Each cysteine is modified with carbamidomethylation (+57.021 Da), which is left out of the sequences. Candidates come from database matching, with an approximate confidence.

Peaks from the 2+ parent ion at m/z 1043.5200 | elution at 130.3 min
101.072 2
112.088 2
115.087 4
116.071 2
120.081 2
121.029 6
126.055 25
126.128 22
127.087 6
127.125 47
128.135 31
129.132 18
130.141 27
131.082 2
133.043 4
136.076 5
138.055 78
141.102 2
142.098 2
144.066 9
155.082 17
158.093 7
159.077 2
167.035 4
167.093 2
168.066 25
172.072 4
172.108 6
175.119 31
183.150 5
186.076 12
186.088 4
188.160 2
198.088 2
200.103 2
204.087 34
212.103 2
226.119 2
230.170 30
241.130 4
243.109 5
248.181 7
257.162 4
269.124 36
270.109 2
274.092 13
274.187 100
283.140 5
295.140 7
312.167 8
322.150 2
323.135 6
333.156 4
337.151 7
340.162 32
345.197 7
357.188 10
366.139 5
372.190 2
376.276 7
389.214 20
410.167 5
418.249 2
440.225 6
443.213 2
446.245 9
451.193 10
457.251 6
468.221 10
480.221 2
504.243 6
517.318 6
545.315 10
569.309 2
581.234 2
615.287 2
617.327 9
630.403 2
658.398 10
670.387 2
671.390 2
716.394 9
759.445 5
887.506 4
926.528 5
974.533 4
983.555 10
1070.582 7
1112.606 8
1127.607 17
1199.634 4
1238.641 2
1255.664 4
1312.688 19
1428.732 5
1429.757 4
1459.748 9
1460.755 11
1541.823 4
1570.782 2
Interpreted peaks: 101.072 = immonium Q; 112.088 = immonium R-NH3; 120.081 = immonium F; 131.082 = a2; 158.093 = y1-NH3; 159.077 = b2; 175.119 = y1; 226.119 = int. APG; 243.109 = int. GNA; 257.162 = y2-NH3; 269.124 = int. PGN; 274.187 = y2; 295.140 = b4-H2O; 333.156 = int. QFG; 340.162 = int. APGN; 372.190 = y3-NH3; 389.214 = y3; 410.167 = b5-NH3; 443.213 = int. VLDD; 468.221 = int. PGNAQ; 480.221 = b6-H2O; 504.243 = y4; 615.287 = int. PGNAQF; 617.327 = y5; 716.394 = y6; 926.528 = y8; 983.555 = y9; 1070.582 = y10; 1127.607 = y11; 1238.641 = y12-NH3; 1255.664 = y12; 1312.688 = y13; 1459.748 = y14; 1460.755 = y14 isotope; 1570.782 = y15-NH3
Candidates: {"SAPGNAQFGQGSGPIVLDDVR as its M+1 isotope": 0.90}
PTMs: none | Elemental formula: C89H141N27O31 | Explained intensity: 38% | Bonds covered: 14 of 20 | Protein: Scavenger receptor cysteine-rich domain-containing protein DMBT1 (DMBT1, Q9UGM3) | Organism: Homo sapiens | Observed mass: 2085.025 Da (M+1 peak)

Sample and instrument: Source organism: Homo sapiens. Ion dissociation was performed by HCD.